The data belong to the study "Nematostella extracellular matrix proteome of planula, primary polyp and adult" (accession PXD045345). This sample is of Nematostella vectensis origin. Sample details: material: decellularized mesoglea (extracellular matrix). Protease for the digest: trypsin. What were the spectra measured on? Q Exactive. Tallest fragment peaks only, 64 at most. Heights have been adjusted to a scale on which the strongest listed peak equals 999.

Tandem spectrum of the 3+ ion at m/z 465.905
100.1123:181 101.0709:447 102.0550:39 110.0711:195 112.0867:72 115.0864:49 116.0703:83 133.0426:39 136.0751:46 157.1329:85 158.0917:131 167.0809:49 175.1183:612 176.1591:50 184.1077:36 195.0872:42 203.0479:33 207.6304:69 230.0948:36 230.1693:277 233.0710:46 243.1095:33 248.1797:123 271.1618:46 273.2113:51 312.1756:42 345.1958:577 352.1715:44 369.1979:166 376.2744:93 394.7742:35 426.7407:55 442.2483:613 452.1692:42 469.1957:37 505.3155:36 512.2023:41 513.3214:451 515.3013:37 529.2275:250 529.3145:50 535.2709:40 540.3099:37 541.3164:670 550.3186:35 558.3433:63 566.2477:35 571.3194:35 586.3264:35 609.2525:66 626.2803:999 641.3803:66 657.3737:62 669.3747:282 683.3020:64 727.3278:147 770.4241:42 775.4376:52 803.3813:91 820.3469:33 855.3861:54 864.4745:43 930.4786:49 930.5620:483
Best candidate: (tmt)-DPVQTPC(cam)GHR
ID confidence: secure
Mods: a TMT 6/10/11-plex tag on the N-terminus and carbamidomethylation on C7; Elemental formula: C55[13C]4H95N18[15N]O18S; Calculated mass: 1394.6928 Da; Backbone bonds with an ion: 9 of 9; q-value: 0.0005; Neutral mass: 1394.693 Da
Peak labels: {"101.0709": "imm(Q)", "110.0711": "imm(H)", "112.0867": "imm(R-NH3)", "133.0426": "imm(C(cam))", "158.0917": "y1-NH3", "175.1183": "y1", "195.0872": "int GH", "230.1693": "intact tag", "312.1756": "y2", "345.1958": "b1", "352.1715": "y3-NH3", "369.1979": "y3", "442.2483": "b2", "452.1692": "int PC(cam)GH", "512.2023": "y4-NH3", "513.3214": "a3", "529.2275": "y4", "541.3164": "b3", "609.2525": "y5-NH3", "626.2803": "y5", "641.3803": "a4", "669.3747": "b4", "727.3278": "y6", "770.4241": "b5", "855.3861": "y7"}